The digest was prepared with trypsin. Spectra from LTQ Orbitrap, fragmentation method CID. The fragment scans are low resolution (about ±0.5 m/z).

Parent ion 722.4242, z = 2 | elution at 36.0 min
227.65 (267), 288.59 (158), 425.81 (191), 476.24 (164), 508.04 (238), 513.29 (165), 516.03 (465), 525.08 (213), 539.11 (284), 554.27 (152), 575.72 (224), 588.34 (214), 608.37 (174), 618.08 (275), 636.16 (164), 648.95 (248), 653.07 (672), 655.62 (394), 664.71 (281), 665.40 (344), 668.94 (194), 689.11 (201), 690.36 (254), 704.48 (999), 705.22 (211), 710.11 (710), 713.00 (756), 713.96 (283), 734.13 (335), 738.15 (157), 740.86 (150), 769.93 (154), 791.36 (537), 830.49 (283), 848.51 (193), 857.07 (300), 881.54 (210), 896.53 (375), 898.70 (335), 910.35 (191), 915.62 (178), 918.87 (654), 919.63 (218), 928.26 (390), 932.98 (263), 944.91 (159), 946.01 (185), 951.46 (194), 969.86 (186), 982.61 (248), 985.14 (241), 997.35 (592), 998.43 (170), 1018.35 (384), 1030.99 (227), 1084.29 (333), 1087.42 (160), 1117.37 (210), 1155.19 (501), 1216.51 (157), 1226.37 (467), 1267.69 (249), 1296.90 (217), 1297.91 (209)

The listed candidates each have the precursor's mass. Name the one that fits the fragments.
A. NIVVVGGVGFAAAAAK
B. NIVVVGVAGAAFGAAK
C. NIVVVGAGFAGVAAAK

Choice C, NIVVVGAGFAGVAAAK. A count of matched b and y ions gives 15 for A, 13 for B and 21 for C.

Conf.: very high
Annotation:
| m/z | ion |
|---|---|
| 713.00 | p-H2O++ |
| 710.11 | b8 |
| 653.07 | b7 |
| 1226.37 | b14 |
| 516.03 | y6 |
| 928.26 | b10 |
| 1018.35 | y12 |
| 665.40 | y15++ |
| 734.13 | y8 |
| 1084.29 | b12 |
| 857.07 | b9 |
| 985.14 | b11 |
| 508.04 | b5-NH3 |
| 525.08 | b5 |
| 1117.37 | y13 |
| 636.16 | b7-NH3 |
| 1216.51 | y14 |